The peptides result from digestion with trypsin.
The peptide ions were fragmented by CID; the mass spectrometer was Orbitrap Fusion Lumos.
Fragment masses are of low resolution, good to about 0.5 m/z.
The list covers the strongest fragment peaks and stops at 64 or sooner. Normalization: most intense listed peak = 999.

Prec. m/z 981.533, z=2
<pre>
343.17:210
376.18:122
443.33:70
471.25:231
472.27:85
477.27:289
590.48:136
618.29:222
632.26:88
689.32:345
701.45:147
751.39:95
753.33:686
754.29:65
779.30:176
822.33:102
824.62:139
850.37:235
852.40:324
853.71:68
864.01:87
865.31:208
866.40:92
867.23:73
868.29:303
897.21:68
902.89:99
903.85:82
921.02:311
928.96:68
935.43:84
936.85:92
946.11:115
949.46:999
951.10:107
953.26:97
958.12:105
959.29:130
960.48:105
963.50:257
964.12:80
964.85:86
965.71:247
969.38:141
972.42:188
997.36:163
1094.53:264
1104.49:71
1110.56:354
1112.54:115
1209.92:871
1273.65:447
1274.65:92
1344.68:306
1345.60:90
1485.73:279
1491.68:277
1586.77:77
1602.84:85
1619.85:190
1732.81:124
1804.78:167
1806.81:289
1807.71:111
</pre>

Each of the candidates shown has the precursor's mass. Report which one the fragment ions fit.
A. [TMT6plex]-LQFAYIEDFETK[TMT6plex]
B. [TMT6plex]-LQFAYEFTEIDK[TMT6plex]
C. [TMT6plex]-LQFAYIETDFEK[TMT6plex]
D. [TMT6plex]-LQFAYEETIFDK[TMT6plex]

A
b and y ions that find a matching peak: 20 for A, 12 for B, 16 for C and 13 for D.

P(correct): 99%
Matched peaks: 376.18 is y1+ +K[TMT6plex] | 477.27 is y2+ +T | 753.33 is y4+ +FE | 868.29 is y5+ +D | 997.36 is y6+ +E | 1110.56 is y7+ +I | 1273.65 is y8+ +Y | 1344.68 is y9+ +A | 1491.68 is y10+ +F | 1619.85 is y11+ +Q | 343.17 is b1+ +[TMT6plex]-L | 471.25 is b2+ +Q | 618.29 is b3+ +F | 689.32 is b4+ +A | 852.40 is b5+ +Y | 1094.53 is b7+ +IE | 1485.73 is b10+ +DFE | 1586.77 is b11+ +T | 850.37 is y5-H2O+ | 443.33 is a2+ | 972.42 is precursor-H2O++ | 472.27 is b2+ M+1 | 754.29 is y4+ M+1 | 1274.65 is y8+ M+1 | 1345.60 is y9+ M+1